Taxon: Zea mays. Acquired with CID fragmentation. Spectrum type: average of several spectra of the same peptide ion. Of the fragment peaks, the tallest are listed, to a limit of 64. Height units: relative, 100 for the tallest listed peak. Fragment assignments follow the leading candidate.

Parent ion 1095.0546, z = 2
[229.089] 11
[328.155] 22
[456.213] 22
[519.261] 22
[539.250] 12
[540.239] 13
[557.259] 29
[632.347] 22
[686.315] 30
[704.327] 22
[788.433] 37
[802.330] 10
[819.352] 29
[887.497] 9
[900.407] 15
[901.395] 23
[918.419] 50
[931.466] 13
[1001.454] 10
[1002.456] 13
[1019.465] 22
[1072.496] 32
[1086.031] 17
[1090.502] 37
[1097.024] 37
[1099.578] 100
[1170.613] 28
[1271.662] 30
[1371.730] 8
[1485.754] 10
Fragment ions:
1099.58: y10
918.42: b8
1090.50: b10
788.43: y7
1072.50: b10-18
686.32: b6-18
1271.66: y12
557.26: b5
819.35: b7
1170.61: y11
901.40: b8-17
328.16: b3
632.35: y5
704.33: b6
519.26: y4
1019.47: b9
456.21: b4
1086.03: precursor-18(2+)
900.41: b8-18
540.24: b5-17
931.47: y17(2+)
539.25: b5-18
229.09: b2
802.33: b7-17
1485.75: y14
1001.45: b9-18
887.50: y8
What it could be:
1. NNVQTFDVTAPDVGVINMVR: very high
Monoisotopic mass: 2188.0947 Da
Bond coverage: 13 of 19
Residues whose order the peaks leave open: P11-D12, G14-V15, N17-R20